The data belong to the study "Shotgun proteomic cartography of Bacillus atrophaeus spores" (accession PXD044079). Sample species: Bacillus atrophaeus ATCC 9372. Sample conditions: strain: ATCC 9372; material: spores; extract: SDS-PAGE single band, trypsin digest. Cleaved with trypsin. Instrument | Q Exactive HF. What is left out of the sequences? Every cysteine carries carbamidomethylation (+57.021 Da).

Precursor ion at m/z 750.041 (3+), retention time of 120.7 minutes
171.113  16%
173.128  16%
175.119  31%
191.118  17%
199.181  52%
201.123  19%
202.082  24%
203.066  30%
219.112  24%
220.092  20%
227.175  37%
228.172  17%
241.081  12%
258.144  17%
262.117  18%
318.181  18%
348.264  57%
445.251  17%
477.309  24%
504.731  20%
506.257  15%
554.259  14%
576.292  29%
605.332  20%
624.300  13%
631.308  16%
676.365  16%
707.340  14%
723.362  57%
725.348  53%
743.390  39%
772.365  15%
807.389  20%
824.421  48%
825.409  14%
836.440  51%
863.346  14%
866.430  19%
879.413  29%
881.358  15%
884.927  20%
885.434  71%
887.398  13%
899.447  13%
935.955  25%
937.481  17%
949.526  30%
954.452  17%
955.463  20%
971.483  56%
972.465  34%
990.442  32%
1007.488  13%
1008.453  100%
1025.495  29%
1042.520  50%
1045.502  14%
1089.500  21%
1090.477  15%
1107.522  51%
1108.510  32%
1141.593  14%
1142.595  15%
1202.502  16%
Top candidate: ILSM[+15.9949]STTEEVVAFVKETFNS, fairly confident, 90%
Elemental formula: C99H158N22O35S | Backbone bonds with an ion: 9 of 19 | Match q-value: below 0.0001 | Protein: Phosphoenolpyruvate-protein phosphotransferase (BATR1942_04720, A0ABM5LVL8) | Location: 552-571 | Species: Bacillus atrophaeus | Observed mass: 2247.101 Da
Assigned peaks: y2 = 220.092, y6 = 725.348, y7 = 824.421, y8 = 971.483, y9 = 1042.520, y10 = 1141.593, b2 = 227.175, b8 = 879.413, b9 = 1008.453, b10 = 1107.522, y2-H2O = 202.082, y2-NH3 = 203.066, y6-H2O = 707.340, y7-NH3 = 807.389, y8-NH3 = 954.452, y9-NH3 = 1025.495, y16-H2O 2+ = 885.434, b6-H2O = 631.308, b9-H2O = 990.442, b10-H2O = 1089.500, b11-CH4SO = 1142.595, a2 = 199.181, int VA = 171.113, int LS-CO = 173.128, int AF-CO = 191.118, int LS = 201.123, int AF = 219.112, int VK = 228.172, int KE = 258.144, int FN = 262.117, int VAF = 318.181, y8-NH3 isotope = 955.463
Likely interfering peptide: QQAEIAMDEADVIIFMVNGR [z=3] - y1 = 175.119, y4 = 445.251, y5 = 576.292, y6 = 723.362, b7 = 772.365, y7 = 836.440, b8 = 887.398, y8 = 949.526, b11 = 1202.502